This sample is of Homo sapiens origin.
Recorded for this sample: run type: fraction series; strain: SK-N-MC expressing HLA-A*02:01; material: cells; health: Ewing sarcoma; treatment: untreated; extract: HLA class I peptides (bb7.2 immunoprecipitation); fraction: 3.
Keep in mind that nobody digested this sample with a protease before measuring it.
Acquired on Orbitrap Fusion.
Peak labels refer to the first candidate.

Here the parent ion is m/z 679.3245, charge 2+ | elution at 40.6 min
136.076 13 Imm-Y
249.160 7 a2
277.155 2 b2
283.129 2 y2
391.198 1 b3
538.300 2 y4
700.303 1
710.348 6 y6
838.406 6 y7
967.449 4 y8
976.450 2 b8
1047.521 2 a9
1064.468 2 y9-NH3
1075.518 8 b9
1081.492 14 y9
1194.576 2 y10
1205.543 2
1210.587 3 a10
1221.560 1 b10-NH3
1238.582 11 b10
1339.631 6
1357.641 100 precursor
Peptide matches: {"YLNEQGDRVYT": 0.99}
Theoretical neutral mass: 1356.6310 Da; Precursor error: +2.5 ppm; Share of listed intensity explained: 95%; Bonds covered: 9 of 10; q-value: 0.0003; Taxon: Homo sapiens